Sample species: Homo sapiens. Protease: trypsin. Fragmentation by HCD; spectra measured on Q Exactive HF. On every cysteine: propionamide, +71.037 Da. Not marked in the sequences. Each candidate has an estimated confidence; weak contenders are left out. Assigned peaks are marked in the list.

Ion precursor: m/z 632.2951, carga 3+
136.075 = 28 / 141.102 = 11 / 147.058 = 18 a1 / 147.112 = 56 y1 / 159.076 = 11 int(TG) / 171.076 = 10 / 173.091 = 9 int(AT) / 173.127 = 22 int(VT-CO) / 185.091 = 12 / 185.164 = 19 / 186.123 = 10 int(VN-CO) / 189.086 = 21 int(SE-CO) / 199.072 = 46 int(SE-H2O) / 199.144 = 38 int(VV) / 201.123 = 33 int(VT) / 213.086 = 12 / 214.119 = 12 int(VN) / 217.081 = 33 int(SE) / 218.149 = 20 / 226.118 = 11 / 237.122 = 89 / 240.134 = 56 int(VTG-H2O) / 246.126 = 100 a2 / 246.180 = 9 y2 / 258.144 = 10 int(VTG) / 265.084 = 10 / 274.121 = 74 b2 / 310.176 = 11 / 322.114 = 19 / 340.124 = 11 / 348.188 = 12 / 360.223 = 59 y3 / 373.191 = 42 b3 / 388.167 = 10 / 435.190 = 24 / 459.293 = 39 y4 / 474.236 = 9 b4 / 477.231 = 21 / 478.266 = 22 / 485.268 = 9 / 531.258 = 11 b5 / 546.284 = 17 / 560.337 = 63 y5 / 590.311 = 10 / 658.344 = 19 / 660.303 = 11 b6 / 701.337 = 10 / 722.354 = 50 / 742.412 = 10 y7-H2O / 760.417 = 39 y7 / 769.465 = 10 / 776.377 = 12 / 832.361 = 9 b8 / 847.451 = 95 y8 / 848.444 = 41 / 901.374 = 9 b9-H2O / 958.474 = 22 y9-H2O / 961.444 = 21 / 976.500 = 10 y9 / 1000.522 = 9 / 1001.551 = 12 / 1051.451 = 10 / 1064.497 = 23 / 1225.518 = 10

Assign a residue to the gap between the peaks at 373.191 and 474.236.
For a gap of 101.045, the match is threonine (T), with residue mass 101.048.

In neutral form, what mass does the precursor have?
Taking the proton mass 1.00728 off the m/z and then multiplying by 3 gives 1893.863 Da.

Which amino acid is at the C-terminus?
Lysine, K.

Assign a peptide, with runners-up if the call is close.
CVVTGEDGSESEATVNVK (confidence 99%)

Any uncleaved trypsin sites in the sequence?
None.